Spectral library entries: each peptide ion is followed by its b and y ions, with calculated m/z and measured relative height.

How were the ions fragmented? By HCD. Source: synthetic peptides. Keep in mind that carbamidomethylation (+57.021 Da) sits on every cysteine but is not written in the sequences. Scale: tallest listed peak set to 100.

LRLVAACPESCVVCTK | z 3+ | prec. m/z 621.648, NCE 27
[
#1 mass=147.113 | rel=4.0 | id=y_1
#2 mass=248.160 | rel=8.0 | id=y_2
#3 mass=270.192 | rel=1.5 | id=b_2
#4 mass=277.195 | rel=1.4 | id=b_5++
#5 mass=303.668 | rel=0.4 | id=y_5++
#6 mass=312.713 | rel=12.0 | id=b_6++
#7 mass=383.277 | rel=0.8 | id=b_3
#8 mass=383.683 | rel=2.5 | id=y_6++
#9 mass=392.729 | rel=10.5 | id=b_7++
#10 mass=408.191 | rel=26.2 | id=y_3
#11 mass=427.199 | rel=4.0 | id=y_7++
#12 mass=441.255 | rel=1.4 | id=b_8++
#13 mass=482.345 | rel=9.9 | id=b_4
#14 mass=505.776 | rel=5.1 | id=b_9++
#15 mass=507.260 | rel=27.3 | id=y_4
#16 mass=540.247 | rel=100.0 | id=y_9++
#17 mass=549.292 | rel=3.3 | id=b_10++
#18 mass=553.382 | rel=20.5 | id=b_5
#19 mass=606.328 | rel=17.7 | id=y_5
#20 mass=620.262 | rel=9.6 | id=y_10++
#21 mass=624.419 | rel=89.6 | id=b_6
#22 mass=629.308 | rel=2.0 | id=b_11++
#23 mass=678.842 | rel=2.0 | id=b_12++
#24 mass=728.376 | rel=0.6 | id=b_13++
#25 mass=766.359 | rel=21.9 | id=y_6
#26 mass=784.450 | rel=98.5 | id=b_7
#27 mass=853.391 | rel=58.1 | id=y_7
#28 mass=982.433 | rel=10.9 | id=y_8
#29 mass=1010.545 | rel=8.4 | id=b_9
#30 mass=1079.486 | rel=61.5 | id=y_9
#31 mass=1097.577 | rel=2.4 | id=b_10
#32 mass=1239.517 | rel=1.0 | id=y_10
#33 mass=1257.608 | rel=1.2 | id=b_11
#34 mass=1356.676 | rel=0.8 | id=b_12
]

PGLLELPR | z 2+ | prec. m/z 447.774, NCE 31
[
#1 mass=155.081 | rel=55.9 | id=b_2
#2 mass=175.119 | rel=6.3 | id=y_1
#3 mass=268.166 | rel=46.4 | id=b_3
#4 mass=272.172 | rel=11.9 | id=y_2
#5 mass=314.195 | rel=0.9 | id=y_5++
#6 mass=381.250 | rel=6.1 | id=b_4
#7 mass=385.256 | rel=22.7 | id=y_3
#8 mass=510.292 | rel=5.0 | id=b_5
#9 mass=514.298 | rel=55.9 | id=y_4
#10 mass=623.376 | rel=2.2 | id=b_6
#11 mass=627.382 | rel=68.0 | id=y_5
#12 mass=740.466 | rel=34.0 | id=y_6
#13 mass=797.488 | rel=100.0 | id=y_7
]

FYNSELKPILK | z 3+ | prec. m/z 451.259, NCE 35
[
#1 mass=147.113 | rel=100.0 | id=y_1
#2 mass=187.144 | rel=17.5 | id=y_3++
#3 mass=260.197 | rel=36.8 | id=y_2
#4 mass=311.139 | rel=10.3 | id=b_2
#5 mass=373.281 | rel=5.4 | id=y_3
#6 mass=464.297 | rel=19.8 | id=y_8++
#7 mass=470.334 | rel=69.3 | id=y_4
#8 mass=521.319 | rel=28.6 | id=y_9++
#9 mass=598.429 | rel=18.0 | id=y_5
#10 mass=602.850 | rel=25.5 | id=y_10++
#11 mass=711.513 | rel=17.0 | id=y_6
#12 mass=840.555 | rel=12.2 | id=y_7
#13 mass=927.587 | rel=22.7 | id=y_8
]

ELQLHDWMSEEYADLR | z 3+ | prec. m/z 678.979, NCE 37
[
#1 mass=175.119 | rel=21.3 | id=y_1
#2 mass=243.134 | rel=2.1 | id=b_2
#3 mass=288.203 | rel=100.0 | id=y_2
#4 mass=371.193 | rel=7.0 | id=b_3
#5 mass=403.230 | rel=11.4 | id=y_3
#6 mass=474.267 | rel=18.5 | id=y_4
#7 mass=637.330 | rel=34.3 | id=y_5
#8 mass=736.362 | rel=12.1 | id=b_6
#9 mass=766.373 | rel=28.6 | id=y_6
#10 mass=895.416 | rel=14.7 | id=y_7
#11 mass=922.442 | rel=12.1 | id=b_7
#12 mass=982.448 | rel=23.5 | id=y_8
#13 mass=1053.482 | rel=2.7 | id=b_8
#14 mass=1113.488 | rel=2.1 | id=y_9
#15 mass=1299.567 | rel=1.4 | id=y_10
]

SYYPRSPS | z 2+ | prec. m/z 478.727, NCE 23
[
#1 mass=106.050 | rel=0.1 | id=y_1
#2 mass=203.103 | rel=1.3 | id=y_2
#3 mass=251.103 | rel=44.9 | id=b_2
#4 mass=272.148 | rel=2.2 | id=y_5++
#5 mass=290.135 | rel=0.3 | id=y_3
#6 mass=353.680 | rel=30.5 | id=y_6++
#7 mass=377.680 | rel=0.1 | id=b_6++
#8 mass=414.166 | rel=7.8 | id=b_3
#9 mass=426.206 | rel=0.2 | id=b_7++
#10 mass=435.211 | rel=1.1 | id=y_7++
#11 mass=446.236 | rel=2.1 | id=y_4
#12 mass=511.219 | rel=0.2 | id=b_4
#13 mass=543.289 | rel=100.0 | id=y_5
#14 mass=667.320 | rel=0.6 | id=b_5
#15 mass=706.352 | rel=65.2 | id=y_6
#16 mass=754.352 | rel=1.2 | id=b_6
#17 mass=851.405 | rel=0.1 | id=b_7
#18 mass=869.415 | rel=0.7 | id=y_7
]

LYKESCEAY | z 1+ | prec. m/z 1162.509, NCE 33
[
#1 mass=182.081 | rel=5.1 | id=y_1
#2 mass=277.155 | rel=10.8 | id=b_2
#3 mass=405.250 | rel=20.7 | id=b_3
#4 mass=534.292 | rel=100.0 | id=b_4
#5 mass=621.324 | rel=37.8 | id=b_5
#6 mass=781.355 | rel=26.4 | id=b_6
#7 mass=886.361 | rel=64.7 | id=y_7
#8 mass=910.398 | rel=29.6 | id=b_7
#9 mass=981.435 | rel=43.6 | id=b_8
#10 mass=1049.424 | rel=11.1 | id=y_8
]

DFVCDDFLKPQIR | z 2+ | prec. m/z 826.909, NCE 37
[
#1 mass=175.119 | rel=100.0 | id=y_1
#2 mass=263.103 | rel=32.4 | id=b_2
#3 mass=288.203 | rel=18.2 | id=y_2
#4 mass=362.171 | rel=7.0 | id=b_3
#5 mass=513.314 | rel=50.0 | id=y_4
#6 mass=641.409 | rel=24.3 | id=y_5
#7 mass=754.493 | rel=13.1 | id=y_6
#8 mass=901.562 | rel=16.2 | id=y_7
#9 mass=1016.589 | rel=15.1 | id=y_8
#10 mass=1131.616 | rel=12.0 | id=y_9
#11 mass=1291.646 | rel=18.1 | id=y_10
#12 mass=1390.715 | rel=6.6 | id=y_11
]

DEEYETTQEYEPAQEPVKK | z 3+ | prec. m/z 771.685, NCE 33
[
#1 mass=147.113 | rel=23.4 | id=y_1
#2 mass=245.077 | rel=98.8 | id=b_2
#3 mass=275.208 | rel=17.4 | id=y_2
#4 mass=374.119 | rel=46.0 | id=b_3
#5 mass=448.764 | rel=33.0 | id=y_8++
#6 mass=471.329 | rel=68.6 | id=y_4
#7 mass=537.183 | rel=8.3 | id=b_4
#8 mass=600.372 | rel=7.6 | id=y_5
#9 mass=728.430 | rel=7.4 | id=y_6
#10 mass=773.891 | rel=11.0 | id=y_13++
#11 mass=799.467 | rel=10.2 | id=y_7
#12 mass=824.415 | rel=7.7 | id=y_14++
#13 mass=896.520 | rel=100.0 | id=y_8
#14 mass=970.468 | rel=13.8 | id=y_16++
#15 mass=1025.563 | rel=23.5 | id=y_9
#16 mass=1188.626 | rel=35.2 | id=y_10
#17 mass=1317.668 | rel=25.5 | id=y_11
]

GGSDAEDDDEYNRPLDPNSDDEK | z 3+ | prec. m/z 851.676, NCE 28
[
#1 mass=115.050 | rel=9.1 | id=b_2
#2 mass=147.113 | rel=6.6 | id=y_1
#3 mass=202.082 | rel=17.2 | id=b_3
#4 mass=276.155 | rel=20.3 | id=y_2
#5 mass=317.109 | rel=28.6 | id=b_4
#6 mass=388.146 | rel=28.6 | id=b_5
#7 mass=391.182 | rel=9.4 | id=y_3
#8 mass=517.189 | rel=12.5 | id=b_6
#9 mass=643.305 | rel=8.1 | id=y_11++
#10 mass=700.326 | rel=14.4 | id=y_12++
#11 mass=781.858 | rel=24.9 | id=y_13++
#12 mass=804.337 | rel=89.9 | id=y_7
#13 mass=903.892 | rel=24.9 | id=y_15++
#14 mass=961.406 | rel=25.2 | id=y_16++
#15 mass=1018.919 | rel=100.0 | id=y_17++
#16 mass=1083.441 | rel=79.1 | id=y_18++
#17 mass=1118.959 | rel=50.8 | id=y_19++
#18 mass=1129.501 | rel=10.7 | id=y_10
#19 mass=1176.473 | rel=18.0 | id=y_20++
]

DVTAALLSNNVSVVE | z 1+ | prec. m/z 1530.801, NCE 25
[
#1 mass=387.187 | rel=2.5 | id=b_4
#2 mass=458.225 | rel=17.6 | id=b_5
#3 mass=571.309 | rel=40.5 | id=b_6
#4 mass=684.393 | rel=40.1 | id=b_7
#5 mass=760.384 | rel=2.1 | id=y_7
#6 mass=771.425 | rel=17.8 | id=b_8
#7 mass=847.416 | rel=5.3 | id=y_8
#8 mass=885.468 | rel=4.1 | id=b_9
#9 mass=960.500 | rel=5.9 | id=y_9
#10 mass=999.511 | rel=29.3 | id=b_10
#11 mass=1073.584 | rel=1.7 | id=y_10
#12 mass=1098.579 | rel=100.0 | id=b_11
#13 mass=1185.611 | rel=6.8 | id=b_12
#14 mass=1284.679 | rel=3.8 | id=b_13
#15 mass=1383.748 | rel=7.7 | id=b_14
]

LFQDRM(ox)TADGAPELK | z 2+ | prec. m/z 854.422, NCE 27
[
#1 mass=147.113 | rel=19.8 | id=y_1
#2 mass=260.197 | rel=64.5 | id=y_2
#3 mass=486.292 | rel=97.1 | id=y_4
#4 mass=602.803 | rel=35.7 | id=y_11++
#5 mass=611.780 | rel=9.3 | id=b_11++
#6 mass=614.351 | rel=100.0 | id=y_6
#7 mass=660.306 | rel=3.4 | id=b_12++
#8 mass=660.317 | rel=3.4 | id=y_12++
#9 mass=724.346 | rel=9.3 | id=y_13++
#10 mass=724.827 | rel=24.2 | id=b_13++
#11 mass=729.378 | rel=4.2 | id=y_7
#12 mass=781.369 | rel=18.6 | id=b_14++
#13 mass=797.880 | rel=3.6 | id=y_14++
#14 mass=800.415 | rel=5.3 | id=y_8
#15 mass=979.467 | rel=5.1 | id=b_8
#16 mass=1048.498 | rel=3.1 | id=y_10
#17 mass=1094.494 | rel=79.3 | id=b_9
#18 mass=1151.515 | rel=4.7 | id=b_10
#19 mass=1222.552 | rel=97.3 | id=b_11
#20 mass=1448.647 | rel=24.8 | id=b_13
#21 mass=1561.732 | rel=9.2 | id=b_14
]